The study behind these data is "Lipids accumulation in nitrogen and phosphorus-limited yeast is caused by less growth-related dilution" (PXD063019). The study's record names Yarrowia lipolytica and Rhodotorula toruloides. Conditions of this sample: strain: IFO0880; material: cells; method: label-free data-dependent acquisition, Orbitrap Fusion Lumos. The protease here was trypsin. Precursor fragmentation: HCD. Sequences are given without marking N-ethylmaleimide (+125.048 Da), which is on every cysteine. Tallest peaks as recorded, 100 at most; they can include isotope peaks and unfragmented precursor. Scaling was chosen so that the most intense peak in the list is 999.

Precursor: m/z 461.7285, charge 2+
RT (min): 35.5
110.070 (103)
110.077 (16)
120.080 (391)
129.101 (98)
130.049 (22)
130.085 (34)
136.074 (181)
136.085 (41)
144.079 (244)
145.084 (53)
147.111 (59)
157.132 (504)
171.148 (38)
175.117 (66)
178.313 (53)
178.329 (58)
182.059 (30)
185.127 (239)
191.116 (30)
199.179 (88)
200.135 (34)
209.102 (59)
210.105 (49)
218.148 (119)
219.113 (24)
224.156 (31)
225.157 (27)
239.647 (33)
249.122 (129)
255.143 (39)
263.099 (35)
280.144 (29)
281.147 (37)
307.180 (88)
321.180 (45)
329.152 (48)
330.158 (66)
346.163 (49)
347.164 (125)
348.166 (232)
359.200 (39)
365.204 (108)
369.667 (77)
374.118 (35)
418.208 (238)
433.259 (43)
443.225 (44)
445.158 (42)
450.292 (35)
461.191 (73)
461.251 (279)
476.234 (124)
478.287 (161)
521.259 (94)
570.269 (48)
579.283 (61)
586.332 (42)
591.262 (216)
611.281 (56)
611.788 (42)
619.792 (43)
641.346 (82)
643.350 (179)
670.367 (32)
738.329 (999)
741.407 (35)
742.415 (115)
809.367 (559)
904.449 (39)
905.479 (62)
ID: LAFDEEAK
Probability: 99%
Modified residues: none
Calculated monoisotopic mass: 921.4444 Da
Cleavages seen: 6 of 7
Measured neutral mass: 921.442 Da
Matched peaks: 738.329 [y6]; 809.367 [y7]; 157.132 [a2]; 120.080 [F immonium]; 185.127 [b2]; 591.262 [y5]; 476.234 [y4]; 218.148 [y2]; 129.101 [y1-H2O]; 369.667 [y6++]; 147.111 [y1]; 445.158 [int DEEA]; 263.099 [int FD]; 374.118 [int DEE]; 130.085 [y1-NH3]; 191.116 [int AF-CO]; 219.113 [int AF]